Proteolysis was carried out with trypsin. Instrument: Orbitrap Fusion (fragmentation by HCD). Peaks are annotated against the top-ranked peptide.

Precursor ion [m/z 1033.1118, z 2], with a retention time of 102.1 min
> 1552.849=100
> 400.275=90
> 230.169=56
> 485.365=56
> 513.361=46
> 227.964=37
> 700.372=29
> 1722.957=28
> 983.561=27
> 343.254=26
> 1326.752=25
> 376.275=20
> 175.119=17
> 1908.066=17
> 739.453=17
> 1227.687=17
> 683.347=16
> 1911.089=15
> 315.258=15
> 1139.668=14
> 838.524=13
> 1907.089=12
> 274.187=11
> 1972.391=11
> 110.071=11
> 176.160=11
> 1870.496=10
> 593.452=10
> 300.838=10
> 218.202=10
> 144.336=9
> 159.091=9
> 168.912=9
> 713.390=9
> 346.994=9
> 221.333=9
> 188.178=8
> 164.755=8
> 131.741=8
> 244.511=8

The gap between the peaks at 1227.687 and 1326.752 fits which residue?
The gap amounts to 99.065; the matching residue is valine (V) at residue mass 99.068.

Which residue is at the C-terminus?
Arginine (R)

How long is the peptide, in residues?
Its length is 19 residues.

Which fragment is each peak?
mz,ion
175.12,y1
230.17,cleaved tag
274.19,y2
315.26,a1
343.25,b1
400.28,b2
485.37,a3
513.36,b3
683.35,y8-NH3
700.37,y8
739.45,b5
838.52,b6
983.56,y11
1139.67,b9
1227.69,y13
1326.75,y14
1552.85,y16
1722.96,y18

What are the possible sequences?
(+229.16)-LGLPEVMLGLLPGGGGTVR [0.90]

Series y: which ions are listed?
y1, y2, y8, y11, y13, y14, y16 and y18.

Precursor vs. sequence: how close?
By calculation the m/z is 1033.1057, which means an error of +5.9 ppm.